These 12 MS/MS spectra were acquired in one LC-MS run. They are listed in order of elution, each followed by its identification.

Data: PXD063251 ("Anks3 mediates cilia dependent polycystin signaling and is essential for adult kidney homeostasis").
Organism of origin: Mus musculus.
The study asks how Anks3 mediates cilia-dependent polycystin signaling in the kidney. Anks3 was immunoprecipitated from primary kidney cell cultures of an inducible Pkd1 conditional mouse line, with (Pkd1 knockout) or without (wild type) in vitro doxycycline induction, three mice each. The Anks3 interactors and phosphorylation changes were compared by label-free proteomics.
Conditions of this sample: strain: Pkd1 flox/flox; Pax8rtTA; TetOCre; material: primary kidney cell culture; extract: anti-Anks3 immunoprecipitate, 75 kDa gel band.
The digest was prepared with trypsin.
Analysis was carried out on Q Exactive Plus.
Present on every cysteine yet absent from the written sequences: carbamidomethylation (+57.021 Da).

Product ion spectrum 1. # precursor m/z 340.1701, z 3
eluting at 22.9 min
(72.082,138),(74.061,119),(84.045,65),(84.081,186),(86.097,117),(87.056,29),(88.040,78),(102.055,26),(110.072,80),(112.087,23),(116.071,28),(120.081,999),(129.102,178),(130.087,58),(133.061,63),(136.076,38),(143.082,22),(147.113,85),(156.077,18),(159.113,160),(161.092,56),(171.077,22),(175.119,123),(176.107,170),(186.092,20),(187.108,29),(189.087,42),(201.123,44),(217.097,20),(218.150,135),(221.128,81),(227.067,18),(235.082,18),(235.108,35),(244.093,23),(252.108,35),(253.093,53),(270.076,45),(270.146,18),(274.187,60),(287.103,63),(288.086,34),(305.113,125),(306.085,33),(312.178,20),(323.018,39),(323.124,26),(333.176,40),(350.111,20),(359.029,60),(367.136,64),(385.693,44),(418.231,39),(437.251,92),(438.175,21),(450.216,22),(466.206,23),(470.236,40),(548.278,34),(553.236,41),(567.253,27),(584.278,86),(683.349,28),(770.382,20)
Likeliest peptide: FTSVNHDAK 99%
Theoretical neutral mass: 1017.4880 Da
Explained intensity: 65%
Observed mass: 1017.488 Da
Explained peaks:
Imm-F: 120.081
Imm-K-NH3: 84.081
y1-H2O: 129.102
int SV-CO: 159.113
Imm-V: 72.082
y2: 218.150
y1++: 74.061
y5: 584.278
y1: 147.113
a2: 221.128
Imm-H: 110.072
Imm-D: 88.040
int NHD: 367.136
y1-NH3: 130.087
int TS-CO: 161.092
int HD: 253.093
y7++: 385.693
y2-NH3: 201.123
int TS: 189.087
y4: 470.236
y3: 333.176
int NH: 252.108
int SV: 187.108
Imm-N: 87.056
y6: 683.349
y5-NH3: 567.253
int VNHD: 466.206
int TS-H2O: 171.077
int NHDA: 438.175
y7: 770.382

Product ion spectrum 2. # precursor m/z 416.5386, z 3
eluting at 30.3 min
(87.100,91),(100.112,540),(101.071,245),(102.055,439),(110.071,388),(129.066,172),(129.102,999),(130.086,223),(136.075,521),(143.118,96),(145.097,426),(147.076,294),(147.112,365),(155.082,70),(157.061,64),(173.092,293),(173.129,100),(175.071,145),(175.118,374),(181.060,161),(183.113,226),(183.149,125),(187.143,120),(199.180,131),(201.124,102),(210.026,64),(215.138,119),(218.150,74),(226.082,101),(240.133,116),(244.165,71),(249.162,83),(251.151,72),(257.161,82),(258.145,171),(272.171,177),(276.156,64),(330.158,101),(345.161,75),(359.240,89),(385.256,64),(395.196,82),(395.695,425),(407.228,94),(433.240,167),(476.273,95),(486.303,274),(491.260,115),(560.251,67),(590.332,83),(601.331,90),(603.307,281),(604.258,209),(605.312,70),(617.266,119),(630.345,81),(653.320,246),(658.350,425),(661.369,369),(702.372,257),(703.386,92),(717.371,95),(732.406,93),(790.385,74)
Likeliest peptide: ENTLHGYGTQK 90%
Theoretical neutral mass: 1246.5942 Da
Explained intensity: 37%
Observed mass: 1246.594 Da
Explained peaks:
y1-H2O: 129.102
Imm-Y: 136.075
a1: 102.055
y7++: 395.695
Imm-H: 110.071
y1: 147.112
y6: 653.320
Imm-Q: 101.071
y1-NH3: 130.086
y2-NH3: 258.145
y4: 433.240
b2-H2O: 226.082
y2-H2O: 257.161
y7: 790.385
Looks chimeric with: SSGDTLPR, 2+, precursor 416.71. Ions: b2 175.071, y1 175.118, y2 272.171, y3 385.256, y4 486.303, y5 601.331, y6 658.350

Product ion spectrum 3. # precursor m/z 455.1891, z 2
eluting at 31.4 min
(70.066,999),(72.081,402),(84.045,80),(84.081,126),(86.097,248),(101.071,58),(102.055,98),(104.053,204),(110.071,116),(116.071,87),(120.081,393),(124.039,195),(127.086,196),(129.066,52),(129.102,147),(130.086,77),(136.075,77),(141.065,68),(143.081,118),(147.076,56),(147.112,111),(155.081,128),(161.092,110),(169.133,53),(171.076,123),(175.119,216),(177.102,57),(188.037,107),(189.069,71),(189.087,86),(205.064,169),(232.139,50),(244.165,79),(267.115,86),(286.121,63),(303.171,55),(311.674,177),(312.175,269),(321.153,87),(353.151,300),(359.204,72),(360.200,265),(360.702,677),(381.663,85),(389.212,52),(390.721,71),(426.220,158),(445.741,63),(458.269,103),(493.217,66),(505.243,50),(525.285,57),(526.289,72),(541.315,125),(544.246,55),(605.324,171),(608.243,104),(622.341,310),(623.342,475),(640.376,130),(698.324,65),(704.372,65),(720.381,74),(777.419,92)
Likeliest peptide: SSDDSWGR 90%
Theoretical neutral mass: 908.3624 Da
Explained intensity: 4%
Observed mass: 908.364 Da
Explained peaks:
y1: 175.119
a2: 147.076
y2: 232.139
y4: 505.243

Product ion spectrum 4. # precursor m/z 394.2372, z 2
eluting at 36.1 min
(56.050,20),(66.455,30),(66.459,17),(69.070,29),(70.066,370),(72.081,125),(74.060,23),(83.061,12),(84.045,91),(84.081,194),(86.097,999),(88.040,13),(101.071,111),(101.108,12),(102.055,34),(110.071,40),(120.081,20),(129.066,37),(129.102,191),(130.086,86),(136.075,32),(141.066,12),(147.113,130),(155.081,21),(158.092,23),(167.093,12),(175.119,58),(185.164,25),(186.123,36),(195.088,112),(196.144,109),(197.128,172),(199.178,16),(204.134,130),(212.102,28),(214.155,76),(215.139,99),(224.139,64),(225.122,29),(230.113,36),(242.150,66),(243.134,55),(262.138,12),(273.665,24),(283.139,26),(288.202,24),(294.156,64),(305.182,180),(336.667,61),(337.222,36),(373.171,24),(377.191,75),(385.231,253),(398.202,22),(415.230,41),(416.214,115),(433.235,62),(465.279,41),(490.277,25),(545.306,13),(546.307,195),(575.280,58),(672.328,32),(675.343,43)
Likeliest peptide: QLLQTGK 99%
Theoretical neutral mass: 786.4600 Da
Explained intensity: 58%
Observed mass: 786.460 Da
Explained peaks:
Imm-L/I: 86.097
prec-H2O++: 385.231
Imm-K-NH3: 84.081
y1-H2O: 129.102
y3: 305.182
y1: 147.113
y2: 204.134
y4-NH3: 416.214
a1: 101.071
Imm-Q-NH3: 84.045
y1-NH3: 130.086
a2: 214.155
b2: 242.150
b2-H2O: 224.139
y4: 433.235
b4-H2O: 465.279
y4-H2O: 415.230
y2-H2O: 186.123
b3-H2O: 337.222
int QT: 230.113
b2-NH3: 225.122
int QT-H2O: 212.102
y5++: 273.665
Imm-T: 74.060
Imm-K: 101.108

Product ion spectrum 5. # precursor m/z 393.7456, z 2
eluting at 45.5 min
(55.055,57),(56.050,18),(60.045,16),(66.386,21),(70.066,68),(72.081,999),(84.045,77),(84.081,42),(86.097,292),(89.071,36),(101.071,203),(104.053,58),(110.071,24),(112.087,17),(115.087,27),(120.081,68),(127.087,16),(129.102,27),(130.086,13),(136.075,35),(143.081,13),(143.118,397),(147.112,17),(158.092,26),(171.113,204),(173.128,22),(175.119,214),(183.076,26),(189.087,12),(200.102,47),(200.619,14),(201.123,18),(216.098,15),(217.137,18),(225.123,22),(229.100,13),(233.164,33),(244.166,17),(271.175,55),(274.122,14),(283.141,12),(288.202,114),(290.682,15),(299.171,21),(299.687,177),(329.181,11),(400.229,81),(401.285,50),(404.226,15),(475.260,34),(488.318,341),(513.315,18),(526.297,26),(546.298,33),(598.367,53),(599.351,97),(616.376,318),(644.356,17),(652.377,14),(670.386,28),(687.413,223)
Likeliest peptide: VAQSILR 99%
Theoretical neutral mass: 785.4759 Da
Explained intensity: 81%
Observed mass: 785.477 Da
Explained peaks:
Imm-V: 72.081
a2: 143.118
y4: 488.318
y5: 616.376
Imm-L/I: 86.097
y6: 687.413
y1: 175.119
b2: 171.113
Imm-Q: 101.071
y5-H2O++: 299.687
y2: 288.202
y5-NH3: 599.351
Imm-Q-NH3: 84.045
a3: 271.175
y5-H2O: 598.367
y3: 401.285
int AQ: 200.102
y6-NH3: 670.386
y1-NH3: 158.092
int SI-CO: 173.128
b3: 299.171
int SI: 201.123
Imm-R-NH3: 112.087
Imm-S: 60.045
int QS: 216.098
int QSI: 329.181

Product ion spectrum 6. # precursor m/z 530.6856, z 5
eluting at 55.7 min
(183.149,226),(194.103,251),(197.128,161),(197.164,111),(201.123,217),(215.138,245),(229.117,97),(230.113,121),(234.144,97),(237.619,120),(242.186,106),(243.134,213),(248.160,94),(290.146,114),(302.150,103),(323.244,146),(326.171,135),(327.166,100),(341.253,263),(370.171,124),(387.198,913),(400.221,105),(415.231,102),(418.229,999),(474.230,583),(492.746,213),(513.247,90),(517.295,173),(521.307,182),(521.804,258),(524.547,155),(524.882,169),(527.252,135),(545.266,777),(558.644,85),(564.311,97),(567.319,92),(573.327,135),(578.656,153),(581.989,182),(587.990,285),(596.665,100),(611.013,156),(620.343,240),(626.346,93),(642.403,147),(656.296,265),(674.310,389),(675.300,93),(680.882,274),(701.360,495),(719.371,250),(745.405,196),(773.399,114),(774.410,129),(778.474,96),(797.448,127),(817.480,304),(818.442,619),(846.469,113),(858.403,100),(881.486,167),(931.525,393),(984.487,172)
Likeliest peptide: EPTQKPSPHPVKPLTAAPVEASPDR 90%
Theoretical neutral mass: 2648.3922 Da
Explained intensity: 33%
Observed mass: 2648.392 Da
Explained peaks:
y3: 387.198
y5: 545.266
y4: 474.230
y6: 674.310
y6-H2O: 656.296
y3++: 194.103
b9-H2O++: 492.746
b9-H2O: 984.487
b17-H2O++: 881.486
y5-H2O: 527.252
int PVE: 326.171
y3-NH3: 370.171
y4++: 237.619
y2: 290.146
int PTQ: 327.166
b18+++: 626.346

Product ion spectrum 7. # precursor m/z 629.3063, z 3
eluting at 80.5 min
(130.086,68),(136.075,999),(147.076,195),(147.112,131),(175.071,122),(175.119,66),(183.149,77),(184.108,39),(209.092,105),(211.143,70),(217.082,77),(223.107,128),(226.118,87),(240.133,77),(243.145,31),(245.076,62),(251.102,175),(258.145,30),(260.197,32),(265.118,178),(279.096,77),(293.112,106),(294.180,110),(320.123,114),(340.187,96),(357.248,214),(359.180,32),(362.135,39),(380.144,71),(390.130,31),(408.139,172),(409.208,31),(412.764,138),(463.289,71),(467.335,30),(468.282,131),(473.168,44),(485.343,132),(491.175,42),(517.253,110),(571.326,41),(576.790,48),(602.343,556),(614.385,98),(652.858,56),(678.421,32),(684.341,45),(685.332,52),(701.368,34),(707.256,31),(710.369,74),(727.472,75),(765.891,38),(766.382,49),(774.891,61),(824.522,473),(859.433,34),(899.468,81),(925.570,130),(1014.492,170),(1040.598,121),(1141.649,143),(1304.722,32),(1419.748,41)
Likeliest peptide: SSYEDYTDTPLEKPLK 99%
Theoretical neutral mass: 1884.8993 Da
Explained intensity: 75%
Observed mass: 1884.897 Da
Explained peaks:
Imm-Y: 136.075
y7: 824.522
y3: 357.248
a2: 147.076
int YT: 265.118
int SY: 251.102
int YED: 408.139
y10: 1141.649
y7++: 412.764
y4: 485.343
int PLEK: 468.282
y1: 147.112
y8: 925.570
int SY-CO: 223.107
b2: 175.071
y9: 1040.598
b3-H2O: 320.123
int YE: 293.112
y5: 614.385
int PLE: 340.187
int EK-H2O: 240.133
int PL-CO: 183.149
int TD: 217.082
int DY: 279.096
y6: 727.472
y12++: 710.369
y8++: 463.289
int SYE: 380.144
int PL: 211.143
y1-NH3: 130.086
int ED: 245.076
y13++: 774.891
y11++: 652.858
y13-NH3++: 766.382
y10++: 571.326
y12: 1419.748
int SYE-H2O: 362.135
y13-H2O++: 765.891
y12-H2O++: 701.368
int PLEKPL: 678.421
y2: 260.197
int YED-H2O: 390.130
int EK: 258.145
y4-H2O: 467.335

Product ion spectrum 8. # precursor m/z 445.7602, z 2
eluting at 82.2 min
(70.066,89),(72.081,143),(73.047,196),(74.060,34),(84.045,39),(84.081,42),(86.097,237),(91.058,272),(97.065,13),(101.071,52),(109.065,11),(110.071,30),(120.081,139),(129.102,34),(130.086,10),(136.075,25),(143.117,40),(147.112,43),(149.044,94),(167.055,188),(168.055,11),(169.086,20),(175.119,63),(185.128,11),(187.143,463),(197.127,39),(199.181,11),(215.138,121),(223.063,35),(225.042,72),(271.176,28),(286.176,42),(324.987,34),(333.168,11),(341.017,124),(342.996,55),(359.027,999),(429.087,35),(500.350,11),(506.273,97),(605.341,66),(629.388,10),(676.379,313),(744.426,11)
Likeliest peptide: TLAVSMLR 98%
Theoretical neutral mass: 889.5055 Da
Explained intensity: 37%
Observed mass: 889.506 Da
Explained peaks:
a2: 187.143
y6: 676.379
Imm-L/I: 86.097
Imm-V: 72.081
b2: 215.138
y4: 506.273
y5: 605.341
y1: 175.119
b3: 286.176
b2-H2O: 197.127
a1: 74.060
y2-NH3: 271.176

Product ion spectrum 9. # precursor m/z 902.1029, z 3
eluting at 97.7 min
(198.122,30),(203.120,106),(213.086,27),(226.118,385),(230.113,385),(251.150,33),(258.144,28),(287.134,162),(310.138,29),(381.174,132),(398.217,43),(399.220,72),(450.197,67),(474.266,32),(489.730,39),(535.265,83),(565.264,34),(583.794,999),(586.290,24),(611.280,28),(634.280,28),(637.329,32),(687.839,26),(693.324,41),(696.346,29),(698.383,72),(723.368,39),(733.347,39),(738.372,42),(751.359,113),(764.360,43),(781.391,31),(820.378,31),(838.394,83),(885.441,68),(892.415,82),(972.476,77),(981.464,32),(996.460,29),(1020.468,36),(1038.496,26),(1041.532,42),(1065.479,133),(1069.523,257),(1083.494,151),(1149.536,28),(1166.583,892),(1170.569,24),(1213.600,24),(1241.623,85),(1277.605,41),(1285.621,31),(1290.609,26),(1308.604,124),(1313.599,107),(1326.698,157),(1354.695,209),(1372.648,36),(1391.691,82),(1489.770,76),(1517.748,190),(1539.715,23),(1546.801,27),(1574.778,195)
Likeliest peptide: MVPPDAPSSVSTGSPQPPSFTYAQQK 90%
Theoretical neutral mass: 2703.2850 Da
Explained intensity: 57%
Observed mass: 2703.287 Da
Explained peaks:
y10++: 583.794
y10: 1166.583
int PQ: 226.118
y9: 1069.523
y14-H2O: 1517.748
int PPDA: 381.174
b14: 1313.599
a2: 203.120
y9++: 535.265
y12: 1391.691
y8: 972.476
y7: 885.441
y6: 738.372
int PPSFTY: 693.324
y11-NH3: 1277.605
b10: 981.464
y5: 637.329
y4: 474.266
int PQ-CO: 198.122
int PPD: 310.138
y12++: 696.346
y2-NH3: 258.144
y10-NH3: 1149.536
b6: 611.280
int PD: 213.086
y12-NH3++: 687.839
y20-H2O++: 1038.496

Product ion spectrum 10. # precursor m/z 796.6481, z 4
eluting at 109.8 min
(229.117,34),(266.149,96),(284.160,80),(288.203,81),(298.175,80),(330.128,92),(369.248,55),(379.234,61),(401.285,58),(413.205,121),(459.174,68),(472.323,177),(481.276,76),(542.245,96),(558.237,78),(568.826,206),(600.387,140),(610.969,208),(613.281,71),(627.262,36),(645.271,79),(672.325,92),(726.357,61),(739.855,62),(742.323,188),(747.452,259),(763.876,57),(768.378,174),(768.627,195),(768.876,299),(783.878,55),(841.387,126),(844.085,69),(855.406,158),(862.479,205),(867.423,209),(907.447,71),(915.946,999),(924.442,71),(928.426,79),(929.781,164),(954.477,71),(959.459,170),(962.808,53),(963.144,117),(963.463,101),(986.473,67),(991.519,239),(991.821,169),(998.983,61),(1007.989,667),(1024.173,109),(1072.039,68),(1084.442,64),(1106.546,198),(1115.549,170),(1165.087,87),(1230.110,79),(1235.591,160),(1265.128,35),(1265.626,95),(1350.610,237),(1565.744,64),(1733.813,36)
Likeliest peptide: LPSVEEAEVSKPSPPASKDEDEDFQAILR 99%
Theoretical neutral mass: 3182.5619 Da
Explained intensity: 85%
Observed mass: 3182.563 Da
Explained peaks:
y16++: 915.946
y18++: 1007.989
y28++++ 2nd isotope: 768.876
y6: 747.452
y8: 991.519
y11: 1350.610
y15++: 867.423
y16+++: 610.969
y7: 862.479
y9: 1106.546
y28++++ isotope: 768.627
y4: 472.323
y28++++: 768.378
y20++: 1115.549
y17++: 959.459
y27+++: 991.821
y25+++: 929.781
y10: 1235.591
b8: 855.406
y5: 600.387
int PSVE: 413.205
y26+++ isotope: 963.144
y28+++: 1024.173
int PSVEE: 542.245
int PPA: 266.149
y23++ isotope: 1265.626
y18+++: 672.325
int EEA: 330.128
y21++: 1165.087
y2: 288.203
int PSV: 284.160
b3: 298.175
b26+++: 928.426
int PPASK: 481.276
y16-NH3++: 907.447
int PSVEEA: 613.281
b9: 954.477
y19++: 1072.039
int EEAE: 459.174
y13: 1565.744
y12++: 739.855
b4-H2O: 379.234
b7: 726.357
y18-H2O++: 998.983
y3: 401.285
y26+++: 962.808
y15: 1733.813
y23++: 1265.128
int VE: 229.117

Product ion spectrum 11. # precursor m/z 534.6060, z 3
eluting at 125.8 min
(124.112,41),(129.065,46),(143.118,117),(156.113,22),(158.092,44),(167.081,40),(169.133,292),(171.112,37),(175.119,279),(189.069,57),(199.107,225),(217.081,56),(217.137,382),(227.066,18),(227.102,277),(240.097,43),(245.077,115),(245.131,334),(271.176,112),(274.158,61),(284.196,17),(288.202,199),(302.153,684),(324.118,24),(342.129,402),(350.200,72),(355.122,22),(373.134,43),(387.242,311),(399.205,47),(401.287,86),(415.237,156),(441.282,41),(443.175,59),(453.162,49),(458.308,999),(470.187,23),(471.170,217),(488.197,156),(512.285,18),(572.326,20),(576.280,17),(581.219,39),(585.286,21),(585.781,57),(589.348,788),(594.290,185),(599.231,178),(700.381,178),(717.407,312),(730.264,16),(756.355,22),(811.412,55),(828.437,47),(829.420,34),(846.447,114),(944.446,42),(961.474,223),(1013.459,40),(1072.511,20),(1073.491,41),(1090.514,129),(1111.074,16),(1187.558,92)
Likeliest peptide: IMGIPEDEQMGLLR 99%
Theoretical neutral mass: 1600.7953 Da
Explained intensity: 88%
Observed mass: 1600.796 Da
Explained peaks:
y4: 458.308
y5: 589.348
b3: 302.153
int PED: 342.129
a2: 217.137
b2: 245.131
y6: 717.407
a4: 387.242
y1: 175.119
int PE: 227.102
int PE-CO: 199.107
y8: 961.474
int PEDE: 471.170
y2: 288.202
y10++: 594.290
int PEDEQ: 599.231
y6-NH3: 700.381
b4: 415.237
y9: 1090.514
int GI-CO: 143.118
int ED: 245.077
y7: 846.447
y2-NH3: 271.176
y3: 401.287
a3: 274.158
int MG: 189.069
y10-NH3++: 585.781
int ED-CO: 217.081
y7-H2O: 828.437
int MGIP: 399.205
y1-NH3: 158.092
int DEQ: 373.134
y8-NH3: 944.446
y9-NH3: 1073.491
y4-NH3: 441.282
b9: 1013.459
int GI: 171.112
y7-NH3: 829.420
int PED-H2O: 324.118
b7: 756.355
int DEQ-H2O: 355.122
y10-H2O++: 585.286
y9-H2O: 1072.511
y5-NH3: 572.326
b5: 512.285
int ED-H2O: 227.066
int GLL: 284.196

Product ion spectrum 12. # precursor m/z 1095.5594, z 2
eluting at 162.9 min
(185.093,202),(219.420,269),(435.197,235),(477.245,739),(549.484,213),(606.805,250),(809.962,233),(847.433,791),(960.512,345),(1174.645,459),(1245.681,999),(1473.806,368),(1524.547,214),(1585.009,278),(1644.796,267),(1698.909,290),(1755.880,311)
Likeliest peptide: SPYSGPQDLATLLEQIGCLK 90%
Theoretical neutral mass: 2189.1038 Da
Explained intensity: 65%
Observed mass: 2189.104 Da
Explained peaks:
y11: 1245.681
y7: 847.433
y4: 477.245
y10: 1174.645
y13: 1473.806
y8: 960.512
y15: 1698.909
b2: 185.093